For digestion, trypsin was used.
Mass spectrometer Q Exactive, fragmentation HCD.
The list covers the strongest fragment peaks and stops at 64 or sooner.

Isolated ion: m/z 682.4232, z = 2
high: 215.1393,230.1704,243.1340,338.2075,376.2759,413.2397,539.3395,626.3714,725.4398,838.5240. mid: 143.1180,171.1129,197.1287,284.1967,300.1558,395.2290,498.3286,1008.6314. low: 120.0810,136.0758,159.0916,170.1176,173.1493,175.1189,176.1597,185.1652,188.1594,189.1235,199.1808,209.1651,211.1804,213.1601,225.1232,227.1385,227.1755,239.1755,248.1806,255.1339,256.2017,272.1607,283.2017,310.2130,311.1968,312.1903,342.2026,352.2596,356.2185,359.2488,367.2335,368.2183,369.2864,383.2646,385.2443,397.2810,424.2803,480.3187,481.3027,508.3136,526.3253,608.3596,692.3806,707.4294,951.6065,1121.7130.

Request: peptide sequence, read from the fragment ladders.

The precursor ion at m/z 682.4232 carries charge 2+, so its neutral mass is 1362.832 Da.

y series, C-terminal end first, starting from the mass of water plus a proton (19.018):
y1 376.2759: +357.2581 = K(+229.16)
y2 539.3395: +163.0636 = Y
y3 626.3714: +87.0319 = S
y4 725.4398: +99.0684 = V
y5 838.5240: +113.0842 = L/I
y6 951.6065: +113.0825 = L/I
y7 1008.6314: +57.0249 = G
y8 1121.7130: +113.0816 = L/I
From the last y ion to the whole peptide (MH+): 242.13 = a gap that fits E + L/I (order open)

b series (read from the N-terminus; start 1.007, a proton):
b2 243.1340: +242.1267 = a gap that fits E + L/I (order open)
b3 356.2185: +113.0845 = L/I
b4 413.2397: +57.0212 = G
b5 526.3253: +113.0856 = L/I

These steps get as far as [242.1267 Da]LGLLVSYK[TMT6plex], leaving the gaps open. L stands for leucine or isoleucine, which have the same mass.

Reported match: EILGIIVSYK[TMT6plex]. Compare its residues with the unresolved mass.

242.1267: EI, 242.127 by calculation
Total: 1362.833 Da calculated, 1362.832 Da from the precursor.

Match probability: 95%
Fragment matches:
* 626.37 = y3
* 215.14 = a2
* 725.44 = y4
* 838.52 = y5
* 376.28 = y1
* 539.34 = y2
* 230.17 = whole tag
* 243.13 = b2
* 413.24 = b4
* 338.21 = b3-H2O
* 284.20 = internal ILG
* 395.23 = b4-H2O
* 171.11 = internal LG
* 143.12 = internal LG-CO
* 1008.63 = y7
* 498.33 = a5
* 385.24 = a4
* 526.33 = b5
* 199.18 = internal IL-CO
* 225.12 = b2-H2O
* 227.18 = internal IL
* 185.17 = internal IV-CO
* 356.22 = b3
* 213.16 = internal IV
* 136.08 = imm. Y
* 951.61 = y6
* 1121.71 = y8
* 707.43 = y4-H2O
* 397.28 = internal ILGI
* 508.31 = b5-H2O
* 608.36 = y3-H2O
* 359.25 = y1-NH3
* 383.26 = internal GIIV